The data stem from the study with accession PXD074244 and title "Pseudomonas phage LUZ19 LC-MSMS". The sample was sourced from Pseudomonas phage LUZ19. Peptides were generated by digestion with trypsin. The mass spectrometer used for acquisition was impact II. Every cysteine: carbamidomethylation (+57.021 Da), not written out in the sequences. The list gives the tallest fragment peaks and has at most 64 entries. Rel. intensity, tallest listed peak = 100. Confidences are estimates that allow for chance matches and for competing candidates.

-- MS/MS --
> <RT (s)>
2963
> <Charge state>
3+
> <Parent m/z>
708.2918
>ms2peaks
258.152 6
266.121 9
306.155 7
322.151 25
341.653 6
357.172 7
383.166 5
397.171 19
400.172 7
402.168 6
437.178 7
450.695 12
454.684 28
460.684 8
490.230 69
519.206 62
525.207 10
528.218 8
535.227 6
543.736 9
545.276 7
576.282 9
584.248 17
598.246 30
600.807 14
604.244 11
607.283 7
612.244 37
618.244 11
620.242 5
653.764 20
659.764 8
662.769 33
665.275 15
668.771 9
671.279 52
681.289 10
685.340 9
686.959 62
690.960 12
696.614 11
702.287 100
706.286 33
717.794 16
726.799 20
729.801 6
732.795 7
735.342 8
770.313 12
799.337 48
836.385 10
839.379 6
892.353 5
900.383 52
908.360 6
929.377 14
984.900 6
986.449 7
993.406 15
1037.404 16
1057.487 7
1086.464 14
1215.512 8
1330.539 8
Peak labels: b2 = 266.121 | y2 = 322.151 | b6++ = 397.171 | y6++ = 400.172 | y3 = 437.178 | y7++ = 450.695 | b7++ = 454.684 | b8++ = 519.206 | b4 = 528.218 | y8-NH3++ = 535.227 | y8++ = 543.736 | y4 = 584.248 | y5-CH4SO = 607.283 | b9++ = 612.244 | b10-H2O++ = 653.764 | b10++ = 662.769 | b5 = 665.275 | y5 = 671.279 | p-CH4SO+++ = 686.959 | p-H2O+++ = 702.287 | b11-H2O++ = 717.794 | b11++ = 726.799 | y11++ = 729.801 | y6-CH4SO = 735.342 | b12++ = 770.313 | y6 = 799.337 | y7-CH4SO = 836.385 | b14-H2O++ = 892.353 | y7 = 900.383 | b7 = 908.360 | y14++ = 929.377 | y15-NH3++ = 984.900 | y15++ = 993.406 | b8 = 1037.404 | y8 = 1086.464 | y9 = 1215.512 | y10 = 1330.539
Hits:
1. HQFDHQDEWTQSFDM(ox)R: 0.99
Elemental formula: C91H123N27O31S; Monoisotopic mass: 2121.8599 Da; Error: -3.0 ppm; Share of listed intensity explained: 71%; Bond coverage: 13 of 15; Source protein: Major capsid protein (gp32, A9J7B7); Location: 96-111; Organism: Pseudomonas phage; Order not fixed by the main ion series: F3-D4, M15-R16